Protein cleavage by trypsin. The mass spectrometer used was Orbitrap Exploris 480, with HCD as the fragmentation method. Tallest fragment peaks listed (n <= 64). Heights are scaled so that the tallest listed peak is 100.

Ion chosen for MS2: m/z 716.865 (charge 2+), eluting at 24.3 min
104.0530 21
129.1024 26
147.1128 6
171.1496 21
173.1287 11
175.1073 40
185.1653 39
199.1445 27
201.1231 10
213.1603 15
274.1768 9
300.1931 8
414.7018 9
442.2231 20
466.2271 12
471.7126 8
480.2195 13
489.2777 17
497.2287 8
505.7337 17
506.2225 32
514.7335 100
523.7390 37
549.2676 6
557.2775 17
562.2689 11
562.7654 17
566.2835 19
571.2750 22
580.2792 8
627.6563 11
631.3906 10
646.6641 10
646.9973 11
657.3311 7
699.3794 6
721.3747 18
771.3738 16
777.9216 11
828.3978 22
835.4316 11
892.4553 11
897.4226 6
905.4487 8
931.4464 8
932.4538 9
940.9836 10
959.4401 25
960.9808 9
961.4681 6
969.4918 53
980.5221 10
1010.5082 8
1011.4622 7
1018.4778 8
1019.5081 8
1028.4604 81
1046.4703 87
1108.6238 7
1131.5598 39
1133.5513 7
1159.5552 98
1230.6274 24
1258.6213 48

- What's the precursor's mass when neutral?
  1431.715 Da, the result of (m/z minus 1.00728) times 2.

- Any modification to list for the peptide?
  Modifications to report: none.

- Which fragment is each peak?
  * 175.1073 = y2
* 274.1768 = y3
* 657.3311 = b6
* 771.3738 = b7
* 828.3978 = b8
* 414.7018 = b8++
* 959.4401 = b9
* 480.2195 = b9++
* 1046.4703 = b10
* 523.7390 = b10++
* 1159.5552 = b11
* 580.2792 = b11++
* 1258.6213 = b12
* 471.7126 = b9-NH3++
* 1028.4604 = b10-H2O
* 514.7335 = b10-H2O++
* 571.2750 = b11-H2O++
* 201.1231 = a2
* 931.4464 = a9
* 1018.4778 = a10
* 1131.5598 = a11
* 1230.6274 = a12
* 171.1496 = int VV-CO
* 185.1653 = int IV-CO
* 199.1445 = int VV
* 213.1603 = int IV
* 300.1931 = int SIV
* 104.0530 = M immonium
* 932.4538 = a9 isotope

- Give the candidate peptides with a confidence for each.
  LDRNTGNGMSIVVG (confidence 0.99)

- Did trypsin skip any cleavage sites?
  1 missed, following R3.

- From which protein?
  Aspartate-semialdehyde dehydrogenase (asd, Q6LXG0, Methanococcus maripaludis), residues 296 to 309.